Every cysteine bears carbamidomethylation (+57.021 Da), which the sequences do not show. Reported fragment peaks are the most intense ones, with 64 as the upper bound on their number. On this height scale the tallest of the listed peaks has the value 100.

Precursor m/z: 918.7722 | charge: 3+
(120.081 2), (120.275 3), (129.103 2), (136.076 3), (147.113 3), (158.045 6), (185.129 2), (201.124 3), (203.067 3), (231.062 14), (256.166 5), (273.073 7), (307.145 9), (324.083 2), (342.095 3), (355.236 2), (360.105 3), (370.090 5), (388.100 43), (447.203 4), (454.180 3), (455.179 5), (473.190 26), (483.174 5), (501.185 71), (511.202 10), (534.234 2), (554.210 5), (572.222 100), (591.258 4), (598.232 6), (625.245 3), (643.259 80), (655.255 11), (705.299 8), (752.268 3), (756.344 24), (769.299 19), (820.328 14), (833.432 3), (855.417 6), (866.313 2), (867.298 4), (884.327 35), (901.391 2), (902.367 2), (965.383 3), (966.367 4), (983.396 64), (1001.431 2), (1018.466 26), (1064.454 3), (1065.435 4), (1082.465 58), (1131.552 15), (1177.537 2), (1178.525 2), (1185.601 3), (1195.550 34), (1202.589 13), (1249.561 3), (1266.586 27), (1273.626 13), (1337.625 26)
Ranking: no reliable match

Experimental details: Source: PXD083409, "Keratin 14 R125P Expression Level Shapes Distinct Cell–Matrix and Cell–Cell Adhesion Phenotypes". The analysed material came from Homo sapiens. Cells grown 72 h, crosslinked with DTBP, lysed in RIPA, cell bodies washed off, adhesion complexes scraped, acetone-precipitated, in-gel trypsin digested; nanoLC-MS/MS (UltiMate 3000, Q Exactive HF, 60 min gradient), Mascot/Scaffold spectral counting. The sample: material: integrin adhesion complexes from keratinocytes; time: 72 h culture; extract: DTBP-crosslinked integrin adhesion complex isolation, in-gel trypsin digestion. The peptides come from proteins digested with trypsin. The mass spectrometer was Q Exactive HF.